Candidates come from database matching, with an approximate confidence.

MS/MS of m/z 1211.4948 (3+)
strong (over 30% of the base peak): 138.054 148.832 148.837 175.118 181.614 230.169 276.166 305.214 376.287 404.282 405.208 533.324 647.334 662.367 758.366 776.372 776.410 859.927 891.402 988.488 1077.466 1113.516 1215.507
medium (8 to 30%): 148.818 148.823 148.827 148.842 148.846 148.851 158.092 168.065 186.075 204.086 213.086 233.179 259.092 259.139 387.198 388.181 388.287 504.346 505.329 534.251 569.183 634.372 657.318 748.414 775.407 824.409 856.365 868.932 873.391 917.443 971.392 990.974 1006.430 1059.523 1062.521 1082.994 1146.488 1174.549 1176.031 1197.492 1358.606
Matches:
1. [TMTpro]-VEENPDADS[Phospho]DFDAK[TMTpro]S[Phospho]S[Phospho]ADDEIEETR (0.90)
Molecular formula: C128[13C]14H223N32[15N]4O68P3
Cleavages seen: 16 of 24
Protein's organism: Homo sapiens
Stretches of unproven order: P5-D6, S9-S16
Assigned peaks: y1-NH3 (158.092), y1 (175.118), int(PD) (213.086), int(EE) (259.092), y2-NH3 (259.139), y2 (276.166), intact tag (305.214), a1 (376.287), y3-H2O (387.198), y3-NH3 (388.181), b1 (404.282), y3 (405.208), int(AK[TMTpro]) (504.346), a2 (505.329), b2 (533.324), y4 (534.251), a3 (634.372), y5 (647.334), b3 (662.367), a4 (748.414), y6-H2O (758.366), y6 (776.372), b4 (776.410), y7-H2O (873.391), y7 (891.402), b6 (988.488), y8 (1006.430), b7 (1059.523), b14-H3PO4^2 (1062.521), y9 (1077.466), b8 (1174.549), b10-H3PO4 (1358.606)

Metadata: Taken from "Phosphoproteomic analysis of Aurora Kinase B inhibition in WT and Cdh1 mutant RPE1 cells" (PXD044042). Organism(s): Homo sapiens. The sample: strain: RPE1; material: cells; tmt mix: wild type and Cdh1 mutant, barasertib and untreated. Digestion was done with trypsin. Spectra were recorded on Orbitrap Eclipse using HCD fragmentation.